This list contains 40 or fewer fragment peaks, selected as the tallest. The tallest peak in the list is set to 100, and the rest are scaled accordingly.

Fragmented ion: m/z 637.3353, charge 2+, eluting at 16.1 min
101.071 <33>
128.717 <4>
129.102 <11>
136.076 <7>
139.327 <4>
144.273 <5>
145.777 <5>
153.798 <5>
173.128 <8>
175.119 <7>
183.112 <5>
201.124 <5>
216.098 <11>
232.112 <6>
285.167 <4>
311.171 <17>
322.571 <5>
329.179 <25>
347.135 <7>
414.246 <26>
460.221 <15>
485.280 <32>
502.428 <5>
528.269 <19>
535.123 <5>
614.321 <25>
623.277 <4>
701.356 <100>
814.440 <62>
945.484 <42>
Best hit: LSQMLSEAPAAR
Confidence in the match: probable, 90%
Mods: none
Chemical formula: C53H92N16O18S
Monoisotopic mass: 1272.6496 Da
Error: +5.0 ppm
Explained intensity: 86%
Backbone bonds with an ion: 8 of 11
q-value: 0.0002
From protein: Dihydroorotase (CPZ25_011060, A0A4P9CAL4)
Residues: 312-323
Organism: Eubacterium maltosivorans
Neutral mass: 1272.656 Da
Fragment assignments: 175.119 [y1], 414.246 [y4], 485.280 [y5], 614.321 [y6], 701.356 [y7], 814.440 [y8], 945.484 [y9], 201.124 [b2], 329.179 [b3], 460.221 [b4], 528.269 [y10-H2O²⁺], 183.112 [b2-H2O], 311.171 [b3-H2O], 173.128 [a2], 216.098 [internal SQ], 347.135 [internal SQM], 101.071 [Imm-Q]

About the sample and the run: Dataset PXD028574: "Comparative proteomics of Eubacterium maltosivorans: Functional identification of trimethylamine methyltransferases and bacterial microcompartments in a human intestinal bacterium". Organism(s): Eubacterium maltosivorans. Digestion: trypsin. Tandem mass spectra were obtained on Orbitrap Exploris 480 by means of HCD fragmentation.